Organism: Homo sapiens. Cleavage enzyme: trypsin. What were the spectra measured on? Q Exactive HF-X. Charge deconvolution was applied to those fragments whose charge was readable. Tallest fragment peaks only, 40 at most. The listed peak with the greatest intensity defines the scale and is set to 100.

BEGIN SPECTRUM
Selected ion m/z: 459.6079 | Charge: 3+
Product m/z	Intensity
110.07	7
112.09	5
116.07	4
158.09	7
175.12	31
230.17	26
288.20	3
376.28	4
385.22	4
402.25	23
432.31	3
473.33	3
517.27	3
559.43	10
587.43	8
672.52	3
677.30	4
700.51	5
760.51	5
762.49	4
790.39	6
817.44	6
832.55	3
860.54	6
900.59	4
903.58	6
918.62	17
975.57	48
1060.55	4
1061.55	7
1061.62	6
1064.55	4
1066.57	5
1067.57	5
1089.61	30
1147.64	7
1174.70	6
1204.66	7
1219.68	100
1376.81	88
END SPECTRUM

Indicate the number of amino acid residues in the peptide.
The peptide has 7 residues.

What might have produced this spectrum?
(tmt)-K(tmt)LC(cam)DNLR (confident, 99%)

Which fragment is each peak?
m/z 1376.81: precursor
m/z 975.57: b4
m/z 175.12: y1
m/z 1089.61: b5
m/z 230.17: intact tag
m/z 402.25: y3
m/z 559.43: a1
m/z 587.43: b1
m/z 158.09: y1-17
m/z 790.39: y6
m/z 860.54: b3
m/z 1061.62: a5
m/z 700.51: b2
m/z 112.09: imm(R-17)
m/z 385.22: y3-17
m/z 677.30: y5
m/z 672.52: a2
m/z 288.20: y2
m/z 832.55: a3
m/z 517.27: y4

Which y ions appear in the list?
y1, y2, y3, y4, y5 and y6.

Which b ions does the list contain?
b1, b2, b3, b4 and b5.

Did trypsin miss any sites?
Missed cleavages: 1; C-terminal to K1.

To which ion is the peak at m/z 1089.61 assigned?
m/z 1089.61 is assigned as b5, that is, the first 5 residues (KLCDN), charge 1+.